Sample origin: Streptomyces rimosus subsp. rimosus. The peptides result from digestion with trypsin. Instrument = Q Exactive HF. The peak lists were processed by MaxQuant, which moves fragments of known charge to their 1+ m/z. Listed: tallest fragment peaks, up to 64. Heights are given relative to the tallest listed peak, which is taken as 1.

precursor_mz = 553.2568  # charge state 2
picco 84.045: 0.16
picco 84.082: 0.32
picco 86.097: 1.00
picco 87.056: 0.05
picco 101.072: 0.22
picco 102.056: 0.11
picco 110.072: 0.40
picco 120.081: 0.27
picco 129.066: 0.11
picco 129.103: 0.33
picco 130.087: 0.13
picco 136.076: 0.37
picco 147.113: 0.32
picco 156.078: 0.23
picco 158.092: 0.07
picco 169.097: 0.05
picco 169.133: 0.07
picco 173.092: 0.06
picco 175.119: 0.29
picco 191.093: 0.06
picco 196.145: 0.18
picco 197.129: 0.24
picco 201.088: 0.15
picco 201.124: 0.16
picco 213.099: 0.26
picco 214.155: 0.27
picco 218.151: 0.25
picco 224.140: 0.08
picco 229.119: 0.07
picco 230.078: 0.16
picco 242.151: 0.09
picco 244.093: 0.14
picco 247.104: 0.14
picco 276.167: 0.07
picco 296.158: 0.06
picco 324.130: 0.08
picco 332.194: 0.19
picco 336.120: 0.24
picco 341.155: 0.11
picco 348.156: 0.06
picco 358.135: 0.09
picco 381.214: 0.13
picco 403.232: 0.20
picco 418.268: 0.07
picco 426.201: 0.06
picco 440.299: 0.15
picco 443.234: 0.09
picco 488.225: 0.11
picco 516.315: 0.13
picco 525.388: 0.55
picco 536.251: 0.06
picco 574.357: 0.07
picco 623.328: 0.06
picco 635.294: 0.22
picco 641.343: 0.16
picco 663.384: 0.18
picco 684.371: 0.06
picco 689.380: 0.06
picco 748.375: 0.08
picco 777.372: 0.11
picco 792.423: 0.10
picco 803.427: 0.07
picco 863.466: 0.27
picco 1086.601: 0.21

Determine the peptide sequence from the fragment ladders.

Precursor: m/z 553.2568; charge: 2+; neutral mass: 1104.499 Da.

y series, C-terminal residue first, counted from water plus a proton (19.018):
y1 156.078: +137.060 = H
y2 213.099: +57.021 = G
y3 341.155: +128.056 = Q
y4 488.225: +147.070 = F
y5 635.294: +147.069 = F
y6 748.375: +113.081 = L/I
Intact peptide (MH+) less the final y ion: 357.13 = residues not identified by this step

b ions, from the N-terminus, starting at a proton (1.007):
b? 230.078: +229.071 = maybe D + N; order not shown
b? 358.135: +128.057 = Q

Together the steps give {229.071}QLFFQGH, with each open stretch written as its mass. Read L as L or I.

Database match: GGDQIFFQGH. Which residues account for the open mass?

GGD weighs 229.070, for the gap of 229.071.
Total: 1104.499 Da calculated, 1104.499 Da from the precursor.

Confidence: near certain, 99%
Marked peaks: 84.045 is immonium Q-NH3 | 86.097 is immonium L/I | 87.056 is a2 | 101.072 is immonium Q | 110.072 is immonium H | 120.081 is immonium F | 156.078 is y1 | 213.099 is y2 | 230.078 is b3 | 324.130 is y3-NH3 | 341.155 is y3 | 358.135 is b4 | 488.225 is y4 | 635.294 is y5 | 748.375 is y6